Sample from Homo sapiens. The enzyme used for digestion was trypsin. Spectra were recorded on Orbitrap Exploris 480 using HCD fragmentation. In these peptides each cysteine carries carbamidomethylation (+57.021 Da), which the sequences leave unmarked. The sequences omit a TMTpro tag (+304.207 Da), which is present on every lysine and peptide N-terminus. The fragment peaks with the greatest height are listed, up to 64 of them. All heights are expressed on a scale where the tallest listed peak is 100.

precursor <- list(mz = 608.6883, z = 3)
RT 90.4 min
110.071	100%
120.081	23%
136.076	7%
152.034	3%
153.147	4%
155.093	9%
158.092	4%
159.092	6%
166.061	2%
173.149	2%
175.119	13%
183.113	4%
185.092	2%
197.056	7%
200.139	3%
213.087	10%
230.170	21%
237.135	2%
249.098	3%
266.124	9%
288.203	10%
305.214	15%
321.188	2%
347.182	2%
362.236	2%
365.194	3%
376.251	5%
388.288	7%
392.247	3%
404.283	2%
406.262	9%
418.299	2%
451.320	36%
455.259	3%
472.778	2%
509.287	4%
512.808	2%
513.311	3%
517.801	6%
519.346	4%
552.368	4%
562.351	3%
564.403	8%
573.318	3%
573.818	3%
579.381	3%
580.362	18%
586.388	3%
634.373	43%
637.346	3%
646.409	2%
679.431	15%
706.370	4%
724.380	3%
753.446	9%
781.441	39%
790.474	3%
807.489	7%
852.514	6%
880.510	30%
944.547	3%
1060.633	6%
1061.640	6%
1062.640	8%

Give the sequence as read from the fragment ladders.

Precursor: m/z 608.6883; charge: 3+; neutral mass: 1823.043 Da.

y series, read from the C-terminus, beginning at water plus a proton (19.018):
y1 451.320: +432.302 = K(+304.21)
y2 580.362: +129.042 = E
y3 679.431: +99.069 = V
y4 807.489: +128.058 = Q
y5 944.547: +137.058 = H
Final y -> MH+: 879.50 = an unassigned stretch

b series read N-terminus first; origin at a proton (1.007):
b1 406.262: +405.255 = T with the terminal +304.21
b2 519.346: +113.084 = L/I
b3 634.373: +115.027 = D
b4 781.441: +147.068 = F
b5 880.510: +99.069 = V

Assigned peptide TIDFVHQVEK, theoretical mass 1823.044 Da. Telling L from I takes more than these masses.

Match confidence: 0.99
Peak labels:
110.071  imm. H
120.081  imm. F
237.135  int(VH)
266.124  int(HQ)
305.214  tag ion
365.194  int(VHQ)
406.262  b1
451.320  y1
472.778  y5²⁺
509.287  b6²⁺
513.311  y6-H2O²⁺
519.346  b2
562.351  y2-H2O
573.318  b7²⁺
573.818  b7²⁺ M+1
580.362  y2
634.373  b3
679.431  y3
753.446  a4
781.441  b4
807.489  y4
852.514  a5
880.510  b5
944.547  y5